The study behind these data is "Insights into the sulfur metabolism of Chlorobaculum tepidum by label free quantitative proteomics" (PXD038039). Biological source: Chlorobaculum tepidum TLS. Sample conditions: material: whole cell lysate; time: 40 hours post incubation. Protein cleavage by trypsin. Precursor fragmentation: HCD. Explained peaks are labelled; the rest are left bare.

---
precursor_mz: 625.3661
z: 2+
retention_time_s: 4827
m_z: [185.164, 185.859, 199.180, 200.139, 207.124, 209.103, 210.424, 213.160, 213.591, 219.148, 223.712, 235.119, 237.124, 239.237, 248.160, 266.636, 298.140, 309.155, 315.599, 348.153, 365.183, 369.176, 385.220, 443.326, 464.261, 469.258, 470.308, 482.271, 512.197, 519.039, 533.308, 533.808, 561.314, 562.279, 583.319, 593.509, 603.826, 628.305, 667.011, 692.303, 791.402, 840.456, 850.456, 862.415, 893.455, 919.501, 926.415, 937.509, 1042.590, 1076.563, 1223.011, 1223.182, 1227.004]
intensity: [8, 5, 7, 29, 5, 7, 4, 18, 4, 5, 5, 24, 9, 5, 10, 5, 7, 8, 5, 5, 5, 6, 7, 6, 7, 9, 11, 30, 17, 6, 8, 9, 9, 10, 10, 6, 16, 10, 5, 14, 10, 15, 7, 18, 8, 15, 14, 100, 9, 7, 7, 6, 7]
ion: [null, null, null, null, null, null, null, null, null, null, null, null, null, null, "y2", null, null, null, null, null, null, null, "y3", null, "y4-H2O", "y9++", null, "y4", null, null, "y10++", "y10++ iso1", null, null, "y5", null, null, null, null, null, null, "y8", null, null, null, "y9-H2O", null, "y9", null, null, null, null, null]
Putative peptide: IAKPGSITPHTK
Conf.: near certain
Could also be: none found
Modifications: none
Calculated monoisotopic mass: 1248.7190 Da
Mass error: -1.1 ppm
Share of listed intensity explained: 37%
Bonds covered: 7 of 11
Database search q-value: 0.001
Precursor neutral mass: 1248.718 Da
Cleavage: one end was not made by the enzyme
Order not shown by the fragments: I1-A2, G5-I7, T11-K12